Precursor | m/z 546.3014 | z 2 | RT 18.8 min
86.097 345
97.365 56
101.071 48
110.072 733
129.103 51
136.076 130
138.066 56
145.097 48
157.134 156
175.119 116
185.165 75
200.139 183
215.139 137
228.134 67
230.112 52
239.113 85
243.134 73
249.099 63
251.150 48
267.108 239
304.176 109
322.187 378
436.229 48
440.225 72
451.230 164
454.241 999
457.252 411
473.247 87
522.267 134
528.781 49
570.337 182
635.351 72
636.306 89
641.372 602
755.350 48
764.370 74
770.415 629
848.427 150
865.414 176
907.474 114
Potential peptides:
1) ALHEALPQGR (confidence 0.99)
PTMs: none
Molecular formula: C47H78N16O14
Calculated monoisotopic mass: 1090.5883 Da
Precursor error: -0.1 ppm
Explained intensity: 78%
Bond coverage: 6 of 9
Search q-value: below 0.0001
Protein match: UDP-N-acetylmuramoyl-tripeptide--D-alanyl-D-alanine ligase (murF, A1AZK5)
Protein positions: 396-405
Organism: Paracoccus denitrificans
Measured neutral mass: 1090.588 Da
Order not fixed by the main ion series: A1-L2, P7-G9
Marked peaks:
86.097  L/I immonium
101.071  Q immonium
110.072  H immonium
157.134  a2
175.119  y1
239.113  HE-28 internal
249.099  HE-18 internal
251.150  LH internal
267.108  HE internal
304.176  b3-18
322.187  b3
440.225  y4-17
451.230  b4
454.241  y8^2
457.252  y4
522.267  b5
570.337  y5
635.351  b6
641.372  y6
770.415  y7
907.474  y8
Probable second peptide in the scan: NLTQYPNSR, 2+, precursor 546.77. Ions: b2 228.134, y4 473.247, y5 636.306, y6 764.370, y7 865.414

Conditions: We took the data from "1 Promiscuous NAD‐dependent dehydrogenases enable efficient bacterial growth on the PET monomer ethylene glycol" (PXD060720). Sample origin: Paracoccus denitrificans SD1. Peptides were generated by digestion with trypsin. MS2 spectra: HCD, acquired on Orbitrap Exploris 480.